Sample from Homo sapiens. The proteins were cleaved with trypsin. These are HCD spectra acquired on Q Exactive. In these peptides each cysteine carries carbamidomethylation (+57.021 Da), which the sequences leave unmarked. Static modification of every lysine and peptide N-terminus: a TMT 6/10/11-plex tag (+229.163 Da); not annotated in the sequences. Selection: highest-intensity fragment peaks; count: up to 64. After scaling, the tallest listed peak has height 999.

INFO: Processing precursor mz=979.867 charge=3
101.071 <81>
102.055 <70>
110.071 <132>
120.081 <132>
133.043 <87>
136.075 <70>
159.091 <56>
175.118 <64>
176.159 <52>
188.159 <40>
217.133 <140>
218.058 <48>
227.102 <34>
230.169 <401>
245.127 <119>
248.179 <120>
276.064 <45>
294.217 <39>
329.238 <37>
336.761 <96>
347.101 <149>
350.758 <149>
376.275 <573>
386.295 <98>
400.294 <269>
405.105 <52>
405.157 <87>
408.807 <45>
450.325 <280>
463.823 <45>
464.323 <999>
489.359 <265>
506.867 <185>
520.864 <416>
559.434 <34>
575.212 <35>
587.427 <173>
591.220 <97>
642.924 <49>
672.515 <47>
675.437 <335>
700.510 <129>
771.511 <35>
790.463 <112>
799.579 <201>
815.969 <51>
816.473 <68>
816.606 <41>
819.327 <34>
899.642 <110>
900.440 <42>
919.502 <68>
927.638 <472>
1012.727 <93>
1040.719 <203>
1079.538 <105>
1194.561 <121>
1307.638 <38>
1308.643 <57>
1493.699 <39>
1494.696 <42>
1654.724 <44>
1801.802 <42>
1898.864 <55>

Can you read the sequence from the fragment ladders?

Precursor (3+) at m/z 979.867: neutral mass 2936.579 Da.

From a start of water plus a proton (19.018), the y ions read from the C-terminal end:
y1 376.275: +357.257 = K(+229.16)
y2 489.359: +113.084 = L/I
y3 675.437: +186.078 = W
y4 790.463: +115.026 = D
y5 919.502: +129.039 = E
y6 1079.538: +160.036 = C(+57.02)
y7 1194.561: +115.023 = D
y8 1307.638: +113.077 = L/I
y ion 1493.699: +186.061 = a gap, perhaps W, or A + D, or E + G
Last y ion to MH+: 1443.89 = a stretch that the mass alone does not identify

The b series is read from the N-terminus and starts from a proton (1.007):
b1 587.427: +586.420 = K(+229.16) with the terminal +229.16
b2 700.510: +113.083 = L/I
b3 799.579: +99.069 = V
b4 927.638: +128.059 = Q
b5 1040.719: +113.081 = L/I

Across the two ladders, b 1040.719 to the complement of y 1493.699: 404.18 = a stretch that the mass alone does not identify

Putting the steps together: KLVQL(404.18 Da)(186.061 Da)LDCEDWLK. This is not a full sequence. L stands for leucine or isoleucine, which have the same mass.

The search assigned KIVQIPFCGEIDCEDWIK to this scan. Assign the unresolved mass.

PFC(cam) accounts for the 404.18 gap (calc. 404.152).
GE accounts for the 186.061 gap (calc. 186.064).
Whole peptide: calculated 2936.575 Da, measured 2936.579.

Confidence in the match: near certain, 99%
Ions assigned: 101.07 is Q immonium | 102.06 is E immonium | 120.08 is F immonium | 133.04 is C(cam) immonium | 159.09 is W immonium | 217.13 is internal PF-CO | 218.06 is internal CG | 230.17 is cleaved tag | 245.13 is internal PF | 276.06 is internal DC | 294.22 is b1++ | 347.10 is internal CGE | 350.76 is b2++ | 376.28 is y1+ | 400.29 is b3++ | 405.11 is internal DCE | 405.16 is internal PFC | 464.32 is b4++ | 489.36 is y2+ | 520.86 is b5++ | 559.43 is a1+ | 587.43 is b1+ | 591.22 is internal PFCGE | 642.92 is b7++ | 672.52 is a2+ | 675.44 is y3+ | 700.51 is b2+ | 790.46 is y4+ | 799.58 is b3+ | 815.97 is b10++ | 816.47 is b10++ iso1 | 899.64 is a4+ | 919.50 is y5+ | 927.64 is b4+ | 1012.73 is a5+ | 1040.72 is b5+ | 1079.54 is y6+ | 1194.56 is y7+ | 1307.64 is y8+ | 1308.64 is y8+ iso1 | 1493.70 is y10+ | 1494.70 is y10+ iso1